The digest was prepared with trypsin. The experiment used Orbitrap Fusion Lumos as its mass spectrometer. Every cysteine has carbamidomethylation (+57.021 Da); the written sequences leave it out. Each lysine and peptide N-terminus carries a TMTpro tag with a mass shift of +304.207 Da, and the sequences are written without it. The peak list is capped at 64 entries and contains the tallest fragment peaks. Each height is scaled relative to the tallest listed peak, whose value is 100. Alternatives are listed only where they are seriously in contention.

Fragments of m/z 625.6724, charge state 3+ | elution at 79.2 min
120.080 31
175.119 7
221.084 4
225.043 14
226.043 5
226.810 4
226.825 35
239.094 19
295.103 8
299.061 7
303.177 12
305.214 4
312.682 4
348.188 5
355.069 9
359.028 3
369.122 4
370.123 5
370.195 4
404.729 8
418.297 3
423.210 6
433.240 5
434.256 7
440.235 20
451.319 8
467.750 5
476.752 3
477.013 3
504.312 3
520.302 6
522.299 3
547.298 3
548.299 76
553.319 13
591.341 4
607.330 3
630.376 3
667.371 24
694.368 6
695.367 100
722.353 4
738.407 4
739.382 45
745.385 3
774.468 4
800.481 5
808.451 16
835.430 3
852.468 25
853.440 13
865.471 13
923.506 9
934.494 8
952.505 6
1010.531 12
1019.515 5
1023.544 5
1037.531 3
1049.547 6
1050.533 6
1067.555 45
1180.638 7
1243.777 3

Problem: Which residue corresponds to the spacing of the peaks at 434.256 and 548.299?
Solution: Subtraction gives 114.043, which matches the residue mass of asparagine (N) (114.043).

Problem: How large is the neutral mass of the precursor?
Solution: That works out to 1873.995 Da: (m/z − 1.00728) × 3.

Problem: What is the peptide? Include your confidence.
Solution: ENFLGSALDAIHQR - almost certain, 99%

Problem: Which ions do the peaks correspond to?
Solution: 120.080 (imm F) | 175.119 (y1) | 303.177 (y2) | 305.214 (cleaved tag) | 312.682 (y5 2+) | 370.195 (y6 2+) | 423.210 (y3-NH3) | 434.256 (b1) | 440.235 (y3) | 520.302 (a2) | 548.299 (b2) | 553.319 (y4) | 607.330 (y5-NH3) | 667.371 (a3) | 695.367 (b3) | 722.353 (y6-NH3) | 739.382 (y6) | 808.451 (b4) | 852.468 (y7) | 865.471 (b5) | 923.506 (y8) | 934.494 (b6-H2O) | 952.505 (b6) | 1010.531 (y9) | 1023.544 (b7) | 1049.547 (y10-H2O) | 1050.533 (y10-NH3) | 1067.555 (y10) | 1180.638 (y11)

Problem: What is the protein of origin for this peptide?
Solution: Tyrosine specific protein phosphatase (Bd0771, Q6MPS3), residues 208 to 221.

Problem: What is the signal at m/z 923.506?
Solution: m/z 923.506 corresponds to y8, i.e. the last 8 residues (ALDAIHQR), charge 1+.